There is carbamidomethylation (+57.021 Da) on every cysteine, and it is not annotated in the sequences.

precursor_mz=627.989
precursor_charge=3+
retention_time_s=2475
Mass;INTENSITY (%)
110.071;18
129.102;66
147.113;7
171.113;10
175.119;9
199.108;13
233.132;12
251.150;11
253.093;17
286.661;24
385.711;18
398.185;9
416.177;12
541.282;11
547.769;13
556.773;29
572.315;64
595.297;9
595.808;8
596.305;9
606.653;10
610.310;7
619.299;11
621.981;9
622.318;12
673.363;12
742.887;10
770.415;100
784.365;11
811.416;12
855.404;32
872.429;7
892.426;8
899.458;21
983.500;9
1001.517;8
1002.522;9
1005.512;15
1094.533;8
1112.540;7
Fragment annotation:
y1: 175.119
y6: 572.315
y6++: 286.661
y7: 673.363
y8: 770.415
y8++: 385.711
y9: 899.458
y15++: 742.887
y16++: 811.416
b3: 398.185
b7: 784.365
b8: 855.404
b9: 983.500
b10: 1112.540
b10++: 556.773
y11-NH3++: 541.282
b10-H2O: 1094.533
b10-H2O++: 547.769
a2: 233.132
prec-CH4SO+++: 606.653
prec-H2O+++: 621.981
prec-NH3+++: 622.318
int. GL: 171.113
int. PT: 199.108
int. LH: 251.150
immonium H: 110.071
Peptide candidates:
  M(ox)LHGLSEAKEPTPASAAR, probability 99%
Mods: oxidation on M1
Theoretical neutral mass: 1880.9414 Da
Intensity explained: 72%
Bond coverage: 9 of 17
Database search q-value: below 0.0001
Order not shown by the fragments: M1-L2, G4-E7, P13-A17

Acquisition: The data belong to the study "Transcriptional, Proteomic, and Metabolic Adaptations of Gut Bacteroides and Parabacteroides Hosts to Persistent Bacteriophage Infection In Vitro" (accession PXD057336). Enzyme used for proteolysis: trypsin. The measurements used Orbitrap Exploris 480 as the mass spectrometer and HCD for fragmentation.